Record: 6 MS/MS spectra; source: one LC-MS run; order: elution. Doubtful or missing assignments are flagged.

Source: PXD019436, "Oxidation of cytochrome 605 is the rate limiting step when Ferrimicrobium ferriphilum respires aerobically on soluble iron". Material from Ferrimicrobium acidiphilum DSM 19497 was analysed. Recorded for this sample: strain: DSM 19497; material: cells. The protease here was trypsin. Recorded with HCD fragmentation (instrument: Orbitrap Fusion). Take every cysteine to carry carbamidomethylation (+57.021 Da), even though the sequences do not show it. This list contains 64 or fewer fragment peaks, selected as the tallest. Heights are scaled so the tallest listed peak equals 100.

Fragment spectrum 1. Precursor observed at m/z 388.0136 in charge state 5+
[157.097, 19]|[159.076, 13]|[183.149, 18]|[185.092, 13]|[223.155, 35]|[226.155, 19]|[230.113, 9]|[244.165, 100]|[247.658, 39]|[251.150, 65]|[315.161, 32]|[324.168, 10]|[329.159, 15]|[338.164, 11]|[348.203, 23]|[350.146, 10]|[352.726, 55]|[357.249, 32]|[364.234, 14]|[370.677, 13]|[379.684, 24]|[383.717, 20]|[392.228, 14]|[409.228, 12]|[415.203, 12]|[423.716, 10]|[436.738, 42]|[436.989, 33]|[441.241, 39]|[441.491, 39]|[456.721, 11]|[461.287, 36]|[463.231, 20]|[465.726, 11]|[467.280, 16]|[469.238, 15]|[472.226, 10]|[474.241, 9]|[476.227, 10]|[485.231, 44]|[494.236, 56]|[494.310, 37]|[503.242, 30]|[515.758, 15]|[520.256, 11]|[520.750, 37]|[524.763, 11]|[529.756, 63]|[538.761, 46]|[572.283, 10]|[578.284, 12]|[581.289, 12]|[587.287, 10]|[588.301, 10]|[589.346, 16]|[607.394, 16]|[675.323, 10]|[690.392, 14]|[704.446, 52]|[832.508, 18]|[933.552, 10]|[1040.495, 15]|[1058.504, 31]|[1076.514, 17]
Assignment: GVQ[+0.9840]THGIHTATGAPIHIPK
Match probability: 85%
Competing matches: another sequence or form (confidence 15%)
Explained peaks:
- b2, 157.097
- y2-H2O, 226.155
- int(ATG), 230.113
- y2, 244.165
- y4 2+, 247.658
- int(PIH), 348.203
- y6 2+, 352.726
- y3, 357.249
- int(IHI), 364.234
- int(PIHI), 461.287
- y9 2+, 467.280
- y4, 494.310
- b12-H2O 2+, 572.283
- b12 2+, 581.289
- y5, 607.394
- y6, 704.446
- y8, 832.508
- y9, 933.552

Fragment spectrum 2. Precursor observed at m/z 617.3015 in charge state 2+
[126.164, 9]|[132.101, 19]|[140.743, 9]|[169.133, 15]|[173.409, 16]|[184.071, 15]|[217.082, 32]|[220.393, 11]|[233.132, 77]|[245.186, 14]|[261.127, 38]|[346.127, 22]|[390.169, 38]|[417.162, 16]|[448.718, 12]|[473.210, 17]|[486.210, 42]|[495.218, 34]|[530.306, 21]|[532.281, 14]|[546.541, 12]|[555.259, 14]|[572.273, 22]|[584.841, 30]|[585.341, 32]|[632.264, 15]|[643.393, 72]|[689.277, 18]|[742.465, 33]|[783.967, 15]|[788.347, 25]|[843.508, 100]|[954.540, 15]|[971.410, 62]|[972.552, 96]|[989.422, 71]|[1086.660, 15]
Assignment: TDEASQGVNSIL
Match probability: 99%
Explained peaks:
- y1, 132.101
- b2, 217.082
- y2, 245.186
- b3, 346.127
- b4, 417.162
- b6, 632.264
- b7, 689.277
- b8, 788.347
- b10-H2O, 971.410
- b10, 989.422

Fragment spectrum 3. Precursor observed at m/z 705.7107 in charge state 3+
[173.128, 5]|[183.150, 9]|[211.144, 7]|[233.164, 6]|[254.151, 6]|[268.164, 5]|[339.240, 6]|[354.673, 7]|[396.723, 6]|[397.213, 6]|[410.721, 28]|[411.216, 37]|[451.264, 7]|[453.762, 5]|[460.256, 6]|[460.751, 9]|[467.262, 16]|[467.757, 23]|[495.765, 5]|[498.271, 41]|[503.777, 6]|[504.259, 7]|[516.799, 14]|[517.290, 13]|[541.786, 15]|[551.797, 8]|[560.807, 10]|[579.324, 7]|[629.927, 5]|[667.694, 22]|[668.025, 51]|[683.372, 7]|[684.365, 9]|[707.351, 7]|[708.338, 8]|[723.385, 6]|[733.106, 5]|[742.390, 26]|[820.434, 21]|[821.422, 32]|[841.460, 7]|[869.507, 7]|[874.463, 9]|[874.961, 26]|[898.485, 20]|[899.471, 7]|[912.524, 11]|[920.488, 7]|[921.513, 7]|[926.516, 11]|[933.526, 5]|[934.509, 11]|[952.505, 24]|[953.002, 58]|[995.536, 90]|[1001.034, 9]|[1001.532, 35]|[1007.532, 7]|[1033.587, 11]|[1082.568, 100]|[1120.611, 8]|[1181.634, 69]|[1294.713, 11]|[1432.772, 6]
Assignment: LPGVSTQ[+0.9840]HIVSPGVYQLYR
Match probability: 75%
Competing matches: another sequence or form (confidence 25%)
Explained peaks:
- a2, 183.150
- b2, 211.144
- int(PGV), 254.151
- b3, 268.164
- b8 2+, 411.216
- y3, 451.264
- b9 2+, 467.757
- y8 2+, 498.271
- b10 2+, 517.290
- y9 2+, 541.786
- b11-H2O 2+, 551.797
- b11 2+, 560.807
- y4, 579.324
- y18 3+, 668.025
- b7, 684.365
- y5, 742.390
- b8, 821.422
- y6, 841.460
- y15 2+, 874.961
- y7, 898.485
- b9, 934.509
- y17 2+, 953.002
- y8, 995.536
- y18 2+, 1001.532
- b10, 1033.587
- y9, 1082.568
- b11, 1120.611
- y10, 1181.634
- y11, 1294.713

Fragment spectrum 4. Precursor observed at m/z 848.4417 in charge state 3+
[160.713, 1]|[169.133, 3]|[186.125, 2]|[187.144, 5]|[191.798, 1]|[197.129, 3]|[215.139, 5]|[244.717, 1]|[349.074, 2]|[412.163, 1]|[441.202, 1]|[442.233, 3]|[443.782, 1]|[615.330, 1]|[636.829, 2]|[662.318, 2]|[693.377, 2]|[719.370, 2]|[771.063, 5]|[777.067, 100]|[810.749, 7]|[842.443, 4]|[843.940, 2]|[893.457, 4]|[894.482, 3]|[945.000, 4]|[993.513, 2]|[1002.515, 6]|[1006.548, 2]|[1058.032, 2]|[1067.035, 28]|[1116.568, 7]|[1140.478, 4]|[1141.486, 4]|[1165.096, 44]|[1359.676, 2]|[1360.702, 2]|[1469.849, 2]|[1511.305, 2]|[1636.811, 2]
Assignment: ITPVEDTTLTLSHELAESTTSLGK
Match probability: 99%
Explained peaks:
- y2-H2O, 186.125
- a2, 187.144
- b2-H2O, 197.129
- b2, 215.139
- int(PVED), 441.202
- y12 2+, 636.829
- y7, 693.377
- y22 3+, 777.067
- y23 3+, 810.749
- p-H2O 3+, 842.443
- y16 2+, 843.940
- y9, 893.457
- y17 2+, 894.482
- y18 2+, 945.000
- y19-H2O 2+, 993.513
- y19 2+, 1002.515
- y10, 1006.548
- y20-H2O 2+, 1058.032
- y20 2+, 1067.035
- y21 2+, 1116.568
- y22 2+, 1165.096
- y13, 1359.676

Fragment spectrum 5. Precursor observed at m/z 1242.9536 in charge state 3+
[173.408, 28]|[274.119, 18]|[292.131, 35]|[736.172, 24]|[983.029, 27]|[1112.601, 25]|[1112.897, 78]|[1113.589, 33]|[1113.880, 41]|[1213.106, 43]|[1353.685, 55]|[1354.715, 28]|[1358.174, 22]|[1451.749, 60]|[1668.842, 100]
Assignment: GYAVPSYSPVPLAPANPFADAN[+0.9840]SKTNPYPYSVTAAK
Match probability: 20%
Competing matches: GYAVPSYSPVPLAPANPFADANSKTN[+0.9840]PYPYSVTAAK (confidence 20%); GYAVPSYSPVPLAPAN[+0.9840]PFADANSKTNPYPYSVTAAK (confidence 15%); another sequence or form (confidence 45%)
Explained peaks for the first candidate:
- b3-H2O, 274.119
- b3, 292.131
- y23 2+, 1213.106
- y26 2+, 1353.685
- y28 2+, 1451.749
- y32 2+, 1668.842

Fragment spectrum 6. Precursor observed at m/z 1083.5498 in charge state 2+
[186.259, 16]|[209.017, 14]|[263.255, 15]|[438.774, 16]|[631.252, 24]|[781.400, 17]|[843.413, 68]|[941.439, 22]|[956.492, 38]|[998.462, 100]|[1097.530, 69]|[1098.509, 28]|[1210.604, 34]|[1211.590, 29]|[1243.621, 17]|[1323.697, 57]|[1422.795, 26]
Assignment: DIEASDLVLIVGSNTAESHPV
Match probability: 90%
Explained peaks:
- b6, 631.252
- b8, 843.413
- y9, 941.439
- b9, 956.492
- y10, 998.462
- y11, 1097.530
- y12, 1210.604
- y13, 1323.697